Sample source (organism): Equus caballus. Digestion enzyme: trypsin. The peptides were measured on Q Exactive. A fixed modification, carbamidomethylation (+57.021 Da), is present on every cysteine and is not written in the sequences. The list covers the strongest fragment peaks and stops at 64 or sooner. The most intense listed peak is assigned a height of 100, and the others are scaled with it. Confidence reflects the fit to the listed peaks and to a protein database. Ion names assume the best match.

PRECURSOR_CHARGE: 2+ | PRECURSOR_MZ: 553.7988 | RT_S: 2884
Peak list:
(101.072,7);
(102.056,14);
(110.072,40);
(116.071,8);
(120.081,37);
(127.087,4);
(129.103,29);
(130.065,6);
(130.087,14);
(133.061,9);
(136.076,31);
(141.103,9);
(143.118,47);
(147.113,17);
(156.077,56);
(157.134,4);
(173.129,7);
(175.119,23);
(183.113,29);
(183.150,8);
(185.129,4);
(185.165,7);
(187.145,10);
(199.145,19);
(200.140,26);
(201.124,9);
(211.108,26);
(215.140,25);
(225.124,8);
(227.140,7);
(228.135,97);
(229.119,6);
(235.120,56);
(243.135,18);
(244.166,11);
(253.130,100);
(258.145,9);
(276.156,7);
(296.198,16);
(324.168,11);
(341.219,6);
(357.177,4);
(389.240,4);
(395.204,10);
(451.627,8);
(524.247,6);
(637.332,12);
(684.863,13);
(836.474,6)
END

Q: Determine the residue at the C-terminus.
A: H, that is, histidine.

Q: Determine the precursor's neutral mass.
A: Take the m/z, subtract 1.00728, multiply what remains by 2, and you get 1105.583 Da.

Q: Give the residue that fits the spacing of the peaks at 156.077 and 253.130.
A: The separation is 97.053, consistent with proline (P) at residue mass 97.053.

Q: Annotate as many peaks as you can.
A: E immonium (102.056); H immonium (110.072); y1 (156.077); a2 (200.140); b2-NH3 (211.108); int. IE-CO (215.140); int. IE-H2O (225.124); b2 (228.135); y2-H2O (235.120); int. IE (243.135); y2 (253.130); y3 (324.168); b3 (341.219); int. NIE (357.177); y4 (395.204); y5 (524.247); y6 (637.332)

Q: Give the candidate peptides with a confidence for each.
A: LNIELEAAPH
Probability: 0.99
Competing matches: none

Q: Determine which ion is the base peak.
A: The signal at m/z 253.130 is annotated y2: the last 2 residues (PH), charge 1+.

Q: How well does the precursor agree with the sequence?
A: The mass error is +5.7 ppm, as the calculated m/z is 553.7957.